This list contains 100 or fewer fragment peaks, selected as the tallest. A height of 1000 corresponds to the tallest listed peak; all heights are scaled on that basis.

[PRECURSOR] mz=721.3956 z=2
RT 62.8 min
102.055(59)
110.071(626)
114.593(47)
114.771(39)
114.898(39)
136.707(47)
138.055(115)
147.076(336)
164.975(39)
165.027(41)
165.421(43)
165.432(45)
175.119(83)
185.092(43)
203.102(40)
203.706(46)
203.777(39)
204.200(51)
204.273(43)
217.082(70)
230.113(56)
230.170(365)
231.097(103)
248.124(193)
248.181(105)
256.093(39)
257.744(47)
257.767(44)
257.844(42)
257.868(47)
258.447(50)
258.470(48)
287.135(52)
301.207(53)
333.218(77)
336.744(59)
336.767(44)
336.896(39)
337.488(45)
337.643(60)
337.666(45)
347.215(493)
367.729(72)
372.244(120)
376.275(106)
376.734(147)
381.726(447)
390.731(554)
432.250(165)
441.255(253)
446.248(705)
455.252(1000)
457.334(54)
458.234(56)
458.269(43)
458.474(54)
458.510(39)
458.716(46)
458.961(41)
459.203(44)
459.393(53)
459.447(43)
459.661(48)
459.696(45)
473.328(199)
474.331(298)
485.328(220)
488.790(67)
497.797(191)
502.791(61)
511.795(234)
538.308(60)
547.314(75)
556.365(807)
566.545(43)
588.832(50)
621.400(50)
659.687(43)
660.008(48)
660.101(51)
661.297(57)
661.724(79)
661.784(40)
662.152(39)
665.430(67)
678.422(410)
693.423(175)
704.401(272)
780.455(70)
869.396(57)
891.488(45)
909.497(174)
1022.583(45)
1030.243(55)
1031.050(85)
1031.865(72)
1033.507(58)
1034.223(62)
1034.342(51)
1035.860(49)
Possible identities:
- (tmt)-AALAHSEIATTQ	high
Calculated monoisotopic mass: 1440.7775 Da
Mass error: -0.6 ppm
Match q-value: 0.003
From protein: Plectin (Plec, Q9QXS1)
Residues whose order the peaks leave open: none
Ion assignments: imm. E (102.055); imm. H (110.071); y1 (147.076); internal-TT-H2O (185.092); internal-TT (203.102); internal-SE (217.082); y2-H2O (230.113); cleaved tag (230.170); y2-NH3 (231.097); y2 (248.124); b1 (301.207); b2 (372.244); b6-H2O++ (381.726); b6++ (390.731); b7-H2O++ (446.248); b7++ (455.252); a3 (457.334); b3 (485.328); b8-H2O++ (502.791); b8++ (511.795); b9-H2O++ (538.308); b9++ (547.314); b4 (556.365); b10-H2O++ (588.832); a5 (665.430); b5 (693.423); b6 (780.455); y8-NH3 (869.396); b7-H2O (891.488); b7 (909.497); b8 (1022.583)

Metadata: The sample is from Mus musculus. The protease here was trypsin. The instrument in this experiment was Q Exactive; ions were fragmented by HCD.